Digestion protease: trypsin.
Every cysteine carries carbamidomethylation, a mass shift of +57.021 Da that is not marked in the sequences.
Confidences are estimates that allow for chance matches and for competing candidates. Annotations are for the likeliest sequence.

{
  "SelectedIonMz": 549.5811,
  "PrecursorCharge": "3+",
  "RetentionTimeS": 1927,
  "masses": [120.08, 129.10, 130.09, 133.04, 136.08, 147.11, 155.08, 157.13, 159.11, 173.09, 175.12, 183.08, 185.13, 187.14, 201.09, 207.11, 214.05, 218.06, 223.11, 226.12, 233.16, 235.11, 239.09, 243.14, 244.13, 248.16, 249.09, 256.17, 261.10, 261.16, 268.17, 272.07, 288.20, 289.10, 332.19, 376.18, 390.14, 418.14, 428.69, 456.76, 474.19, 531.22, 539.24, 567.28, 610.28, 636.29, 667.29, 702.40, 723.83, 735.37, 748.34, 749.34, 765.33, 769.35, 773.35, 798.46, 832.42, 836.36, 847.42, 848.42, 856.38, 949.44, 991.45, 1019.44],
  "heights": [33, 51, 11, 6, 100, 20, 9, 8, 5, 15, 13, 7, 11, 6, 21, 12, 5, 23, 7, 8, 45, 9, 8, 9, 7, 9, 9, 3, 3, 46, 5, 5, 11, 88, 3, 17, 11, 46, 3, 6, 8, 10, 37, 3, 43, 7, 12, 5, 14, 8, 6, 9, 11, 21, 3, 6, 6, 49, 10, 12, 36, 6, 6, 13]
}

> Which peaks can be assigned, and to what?
147.11,y1
261.16,y2
376.18,y3
539.24,y4
610.28,y5
773.35,y6
667.29,y11++
723.83,y12++
201.09,b2
129.10,y1-H2O
130.09,y1-NH3
244.13,y2-NH3
183.08,b2-H2O
567.28,b5-H2O
769.35,b7-H2O
856.38,b8-H2O
428.69,b8-H2O++
1019.44,b9-H2O
173.09,a2
157.13,internal AI-CO
185.13,internal AI
207.11,internal YA-CO
235.11,internal YA
474.19,internal DRSD
136.08,Imm-Y

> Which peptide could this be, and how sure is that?
EAIDRSDSYAYDNK
Confidence in the match: very strong

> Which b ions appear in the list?
b2.

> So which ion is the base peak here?
mz=136.08; ion=Imm-Y; description=the immonium ion of tyrosine

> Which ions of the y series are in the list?
y1, y2, y3, y4, y5, y6, y11 and y12.

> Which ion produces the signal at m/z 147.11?
The peak at m/z 147.11 comes from y1, that is, the last residue (K), charge 1+.